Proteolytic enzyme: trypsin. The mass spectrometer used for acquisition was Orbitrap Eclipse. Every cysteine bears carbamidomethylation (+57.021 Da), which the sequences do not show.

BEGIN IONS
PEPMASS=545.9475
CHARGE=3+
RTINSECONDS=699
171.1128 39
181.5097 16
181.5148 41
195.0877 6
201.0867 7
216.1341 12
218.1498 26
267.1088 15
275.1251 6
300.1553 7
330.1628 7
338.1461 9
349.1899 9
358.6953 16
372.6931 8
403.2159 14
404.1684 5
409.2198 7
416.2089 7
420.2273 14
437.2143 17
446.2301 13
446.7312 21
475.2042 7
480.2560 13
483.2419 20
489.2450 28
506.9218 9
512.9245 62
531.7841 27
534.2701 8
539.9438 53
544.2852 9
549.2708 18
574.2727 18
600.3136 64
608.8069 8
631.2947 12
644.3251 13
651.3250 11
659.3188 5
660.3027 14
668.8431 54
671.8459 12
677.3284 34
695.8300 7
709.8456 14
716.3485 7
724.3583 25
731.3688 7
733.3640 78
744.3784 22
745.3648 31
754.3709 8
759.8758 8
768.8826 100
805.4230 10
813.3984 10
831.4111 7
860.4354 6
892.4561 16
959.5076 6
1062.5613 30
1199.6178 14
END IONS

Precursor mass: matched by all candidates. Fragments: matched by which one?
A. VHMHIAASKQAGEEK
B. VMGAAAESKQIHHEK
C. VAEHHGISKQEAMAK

C fits best.

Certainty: high
Peak annotations:
218.1498  y2 +AK
349.1899  y3 +M
420.2273  y4 +A
549.2708  y5 +E
677.3284  y6 +Q
805.4230  y7 +K
403.2159  y7^2+
892.4561  y8 +S
446.7312  y8^2+
1062.5613  y10 +GI
531.7841  y10^2+
1199.6178  y11 +H
600.3136  y11^2+
668.8431  y12^2+ +H
446.2301  y12^3+
733.3640  y13^2+ +E
489.2450  y13^3+
768.8826  y14^2+ +A
512.9245  y14^3+
171.1128  b2 +VA
300.1553  b3 +E
437.2143  b4 +H
574.2727  b5 +H
631.2947  b6 +G
744.3784  b7 +I
372.6931  b7^2+
831.4111  b8 +S
416.2089  b8^2+
959.5076  b9 +K
480.2560  b9^2+
544.2852  b10^2+ +Q
608.8069  b11^2+ +E
644.3251  b12^2+ +A
709.8456  b13^2+ +M
745.3648  b14^2+ +A
659.3188  y6-18
660.3027  y6-17
330.1628  y6-18^2+
724.3583  y13-18^2+
759.8758  y14-18^2+
813.3984  b8-18
409.2198  a4
539.9438  precursor-18^3+
195.0877  int HG
201.0867  int AE
216.1341  int SK
267.1088  int EH
275.1251  int HH
338.1461  int AEH
404.1684  int EHH
475.2042  int AEHH